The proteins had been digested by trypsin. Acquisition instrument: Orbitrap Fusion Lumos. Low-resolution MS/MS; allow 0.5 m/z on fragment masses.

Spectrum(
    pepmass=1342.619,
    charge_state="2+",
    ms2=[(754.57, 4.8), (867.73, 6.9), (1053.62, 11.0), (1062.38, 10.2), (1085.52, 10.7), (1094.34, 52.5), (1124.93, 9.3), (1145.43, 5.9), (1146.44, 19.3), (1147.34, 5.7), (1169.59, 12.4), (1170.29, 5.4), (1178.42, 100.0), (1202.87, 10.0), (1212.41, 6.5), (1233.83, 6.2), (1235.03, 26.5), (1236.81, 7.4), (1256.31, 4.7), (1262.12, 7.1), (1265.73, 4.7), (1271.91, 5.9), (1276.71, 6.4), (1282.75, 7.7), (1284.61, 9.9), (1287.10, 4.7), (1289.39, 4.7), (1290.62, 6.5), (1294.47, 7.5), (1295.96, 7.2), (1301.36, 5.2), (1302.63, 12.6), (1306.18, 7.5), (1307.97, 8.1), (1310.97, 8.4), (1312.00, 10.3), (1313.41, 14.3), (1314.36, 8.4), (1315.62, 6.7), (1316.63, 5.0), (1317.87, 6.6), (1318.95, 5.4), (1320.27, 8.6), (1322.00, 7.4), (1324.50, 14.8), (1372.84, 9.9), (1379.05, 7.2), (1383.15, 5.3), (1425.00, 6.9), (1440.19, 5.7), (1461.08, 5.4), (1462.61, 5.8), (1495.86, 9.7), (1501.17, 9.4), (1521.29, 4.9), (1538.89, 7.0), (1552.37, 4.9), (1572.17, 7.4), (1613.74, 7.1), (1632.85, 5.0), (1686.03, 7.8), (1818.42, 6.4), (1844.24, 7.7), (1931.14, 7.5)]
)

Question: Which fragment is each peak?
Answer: y6 (754.57), y7 (867.73), y8 (1053.62), y19^2 (1094.34), y9 (1124.93), y21^2 (1178.42), y22^2 (1235.03), y10 (1271.91), b13-NH3 (1295.96), y11 (1372.84), y12 (1501.17), y13 (1572.17), y14 (1686.03), y16 (1844.24), b18 (1931.14)

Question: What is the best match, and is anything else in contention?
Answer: TDIPAPDMGTNAQTM[+15.9949]AWILDEYSK, probability 0.99

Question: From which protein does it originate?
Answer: Glutamate dehydrogenase (SELMODRAFT_272294, D8TB19), residues 136 to 159; it is shared, with other genes numbering 1.

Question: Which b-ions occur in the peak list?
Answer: b18.